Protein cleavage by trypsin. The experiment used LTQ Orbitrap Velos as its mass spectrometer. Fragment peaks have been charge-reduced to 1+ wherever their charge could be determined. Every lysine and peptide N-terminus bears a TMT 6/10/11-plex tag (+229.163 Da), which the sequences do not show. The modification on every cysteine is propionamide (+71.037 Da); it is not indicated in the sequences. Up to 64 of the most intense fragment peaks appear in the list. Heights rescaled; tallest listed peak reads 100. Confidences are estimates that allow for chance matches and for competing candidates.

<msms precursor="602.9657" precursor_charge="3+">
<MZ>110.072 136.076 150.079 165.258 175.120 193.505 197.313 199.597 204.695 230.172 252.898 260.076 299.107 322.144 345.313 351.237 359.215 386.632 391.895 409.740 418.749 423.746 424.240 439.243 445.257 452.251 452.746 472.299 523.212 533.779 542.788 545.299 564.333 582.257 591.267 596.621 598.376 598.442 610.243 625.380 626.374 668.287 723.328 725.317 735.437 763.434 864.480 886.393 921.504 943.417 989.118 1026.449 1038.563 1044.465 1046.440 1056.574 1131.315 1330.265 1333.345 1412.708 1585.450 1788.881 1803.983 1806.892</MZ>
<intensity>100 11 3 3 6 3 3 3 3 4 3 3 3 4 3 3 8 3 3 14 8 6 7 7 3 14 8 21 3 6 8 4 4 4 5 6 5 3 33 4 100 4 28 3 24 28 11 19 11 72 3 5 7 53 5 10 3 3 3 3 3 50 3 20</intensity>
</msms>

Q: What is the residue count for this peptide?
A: Peptide length = 13 residues.

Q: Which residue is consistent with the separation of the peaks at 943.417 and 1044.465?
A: Here the gap is 101.048, a match for threonine (T) with its residue mass of 101.048.

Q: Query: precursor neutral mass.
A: Subtract 1.00728 from the m/z and multiply the result by 3: 1805.875 Da.

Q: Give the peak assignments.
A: {"y1": 175.120, "y3": 523.212, "y4": 610.243, "y5": 723.328, "y6": 886.393, "y7": 943.417, "y8": 1044.465, "y9 2+": 591.267, "b1": 359.215, "b2": 472.299, "b4": 626.374, "b5": 763.434, "b6": 864.480, "b7": 921.504, "b8 2+": 542.788, "y8-H2O": 1026.449, "y9-H2O 2+": 582.257, "b7-H2O 2+": 452.251, "b8-H2O 2+": 533.779, "a4": 598.376, "a5": 735.437, "precursor": 1806.892, "internal TGY": 322.144, "immonium H": 110.072, "immonium Y": 136.076, "tag ion": 230.172}

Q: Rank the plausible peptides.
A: ELPGHTGYLSCCR [0.99]

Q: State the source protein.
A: Guanine nucleotide-binding protein G(I)/G(S)/G(T) subunit beta-2 (Gnb2, P62880), residues 138 to 150; it is shared, with other genes numbering 1.